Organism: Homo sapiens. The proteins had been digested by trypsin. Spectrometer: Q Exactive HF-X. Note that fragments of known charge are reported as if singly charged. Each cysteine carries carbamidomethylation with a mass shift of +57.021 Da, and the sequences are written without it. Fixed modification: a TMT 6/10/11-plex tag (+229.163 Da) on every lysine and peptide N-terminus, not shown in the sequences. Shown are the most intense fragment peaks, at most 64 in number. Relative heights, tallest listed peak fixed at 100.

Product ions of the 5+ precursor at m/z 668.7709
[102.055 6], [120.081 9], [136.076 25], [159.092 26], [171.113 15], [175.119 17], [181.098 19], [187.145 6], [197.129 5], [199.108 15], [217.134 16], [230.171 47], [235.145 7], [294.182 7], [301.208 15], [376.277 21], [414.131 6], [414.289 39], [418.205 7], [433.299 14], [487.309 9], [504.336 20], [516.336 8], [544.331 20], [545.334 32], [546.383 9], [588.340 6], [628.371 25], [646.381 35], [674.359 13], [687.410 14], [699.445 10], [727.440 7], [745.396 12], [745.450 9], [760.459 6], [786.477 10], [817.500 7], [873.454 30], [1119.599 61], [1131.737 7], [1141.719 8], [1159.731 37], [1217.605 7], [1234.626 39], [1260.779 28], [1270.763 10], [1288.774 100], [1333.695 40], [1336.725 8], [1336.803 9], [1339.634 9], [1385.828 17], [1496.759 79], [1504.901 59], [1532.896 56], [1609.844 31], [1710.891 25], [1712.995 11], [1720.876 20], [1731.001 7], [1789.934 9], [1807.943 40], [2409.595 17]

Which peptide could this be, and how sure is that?
ALMTVGKEPFPTIYVDSQKENER (0.99)

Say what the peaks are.
E immonium at 102.06, F immonium at 120.08, Y immonium at 136.08, int PT-28 at 171.11, y1 at 175.12, int PT-18 at 181.10, int PT at 199.11, intact tag at 230.17, b1 at 301.21, b2 at 414.29, y3 at 418.21, int KE at 487.31, int GKE at 544.33, b3 at 545.33, b4-18 at 628.37, b4 at 646.38, b5-18 at 727.44, b5 at 745.45, y7 at 1119.60, a7 at 1131.74, b7-18 at 1141.72, b7 at 1159.73, y8-17 at 1217.61, y8 at 1234.63, a8 at 1260.78, b8-18 at 1270.76, b8 at 1288.77, y9 at 1333.70, b9 at 1385.83, y10 at 1496.76, a10 at 1504.90, b10 at 1532.90, y11 at 1609.84, y12 at 1710.89, b12-18 at 1713.00, b12 at 1731.00, y13-18 at 1789.93, y13 at 1807.94